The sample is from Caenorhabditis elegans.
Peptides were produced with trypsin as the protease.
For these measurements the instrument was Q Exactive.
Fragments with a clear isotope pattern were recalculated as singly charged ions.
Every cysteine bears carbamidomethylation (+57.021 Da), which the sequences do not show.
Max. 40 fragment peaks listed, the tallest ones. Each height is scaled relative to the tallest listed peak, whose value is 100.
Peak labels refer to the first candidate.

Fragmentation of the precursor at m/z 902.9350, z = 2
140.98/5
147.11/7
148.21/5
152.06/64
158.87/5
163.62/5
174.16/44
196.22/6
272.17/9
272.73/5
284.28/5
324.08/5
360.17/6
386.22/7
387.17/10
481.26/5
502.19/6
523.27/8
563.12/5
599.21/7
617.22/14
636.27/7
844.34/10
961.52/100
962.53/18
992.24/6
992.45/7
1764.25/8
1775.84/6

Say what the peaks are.
y2 = 272.17; y3 = 386.22; y4 = 523.27; y8 = 961.52; y8++ = 481.26; b3 = 387.17; b4 = 502.19; b5 = 617.22; b7 = 844.34; b5-H2O = 599.21

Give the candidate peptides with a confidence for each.
(-17.03)-QFQDDNIPIEVHNPR
ID confidence: confident

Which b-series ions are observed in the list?
b3, b4, b5 and b7.

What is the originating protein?
Cleavage and polyadenylation specificity factor subunit 3 (cpsf-3, Q95PY8), residues 435 to 449.

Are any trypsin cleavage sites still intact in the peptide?
Zero.